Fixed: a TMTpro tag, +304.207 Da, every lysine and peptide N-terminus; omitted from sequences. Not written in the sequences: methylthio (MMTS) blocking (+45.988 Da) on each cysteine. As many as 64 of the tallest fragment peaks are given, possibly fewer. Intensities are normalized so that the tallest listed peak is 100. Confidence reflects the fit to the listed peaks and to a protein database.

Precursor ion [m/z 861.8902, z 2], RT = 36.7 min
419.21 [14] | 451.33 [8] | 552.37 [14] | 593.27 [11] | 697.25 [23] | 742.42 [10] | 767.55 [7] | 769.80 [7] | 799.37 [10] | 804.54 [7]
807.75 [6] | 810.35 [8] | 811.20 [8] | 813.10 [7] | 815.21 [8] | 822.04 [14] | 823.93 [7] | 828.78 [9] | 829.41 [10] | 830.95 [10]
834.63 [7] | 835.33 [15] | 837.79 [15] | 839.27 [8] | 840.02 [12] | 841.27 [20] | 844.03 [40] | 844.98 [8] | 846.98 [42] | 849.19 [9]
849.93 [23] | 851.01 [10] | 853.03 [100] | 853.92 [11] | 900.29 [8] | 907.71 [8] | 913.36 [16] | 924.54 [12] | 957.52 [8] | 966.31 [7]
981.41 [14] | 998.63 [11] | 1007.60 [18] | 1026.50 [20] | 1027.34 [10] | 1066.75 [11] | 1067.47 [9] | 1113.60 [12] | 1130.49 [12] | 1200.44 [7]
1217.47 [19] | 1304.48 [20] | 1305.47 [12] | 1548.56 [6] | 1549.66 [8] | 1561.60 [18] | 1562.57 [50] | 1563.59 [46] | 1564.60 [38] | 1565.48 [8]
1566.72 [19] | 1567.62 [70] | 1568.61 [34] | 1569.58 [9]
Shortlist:
* NSSCGGGISSSSSSR, very strong, 99%
Elemental formula: C58[13C]7H112N20[15N]2O28S2 | Explained intensity: 32% | Bond coverage: 9 of 14 | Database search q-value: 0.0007 | Source protein: Oxysterol-binding protein-related protein 11 (OSBPL11, Q9BXB4) | Location: 31-45 | Observed mass: 1721.766 Da | Stretches of unproven order: none
Fragment ions:
419.21 [14] "b1" | 451.33 [8] "n/a" | 552.37 [14] "n/a" | 593.27 [11] "b3" | 697.25 [23] "y7" | 742.42 [10] "b4" | 767.55 [7] "n/a" | 769.80 [7] "n/a" | 799.37 [10] "b5" | 804.54 [7] "n/a"
807.75 [6] "n/a" | 810.35 [8] "y8" | 811.20 [8] "n/a" | 813.10 [7] "n/a" | 815.21 [8] "n/a" | 822.04 [14] "n/a" | 823.93 [7] "n/a" | 828.78 [9] "n/a" | 829.41 [10] "n/a" | 830.95 [10] "n/a"
834.63 [7] "n/a" | 835.33 [15] "n/a" | 837.79 [15] "n/a" | 839.27 [8] "b6-NH3" | 840.02 [12] "n/a" | 841.27 [20] "n/a" | 844.03 [40] "n/a" | 844.98 [8] "n/a" | 846.98 [42] "n/a" | 849.19 [9] "n/a"
849.93 [23] "n/a" | 851.01 [10] "n/a" | 853.03 [100] "precursor-H2O++" | 853.92 [11] "n/a" | 900.29 [8] "n/a" | 907.71 [8] "n/a" | 913.36 [16] "b7" | 924.54 [12] "y10" | 957.52 [8] "n/a" | 966.31 [7] "n/a"
981.41 [14] "y11" | 998.63 [11] "n/a" | 1007.60 [18] "n/a" | 1026.50 [20] "b8" | 1027.34 [10] "b8 isotope" | 1066.75 [11] "n/a" | 1067.47 [9] "n/a" | 1113.60 [12] "b9" | 1130.49 [12] "y12" | 1200.44 [7] "n/a"
1217.47 [19] "y13" | 1304.48 [20] "y14" | 1305.47 [12] "y14 isotope" | 1548.56 [6] "b14" | 1549.66 [8] "n/a" | 1561.60 [18] "n/a" | 1562.57 [50] "n/a" | 1563.59 [46] "n/a" | 1564.60 [38] "n/a" | 1565.48 [8] "n/a"
1566.72 [19] "n/a" | 1567.62 [70] "n/a" | 1568.61 [34] "n/a" | 1569.58 [9] "n/a"

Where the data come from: Sample source (organism): Homo sapiens. Conditions of this sample: strain: neuroblastoma cell line expressing inducible ALK-BirA*; material: cells; extract: streptavidin pull-down of biotinylated proteins. Enzyme used for proteolysis: trypsin. Mass spectrometer Orbitrap Fusion Lumos, fragmentation CID. Fragment m/z values are accurate only to about 0.5.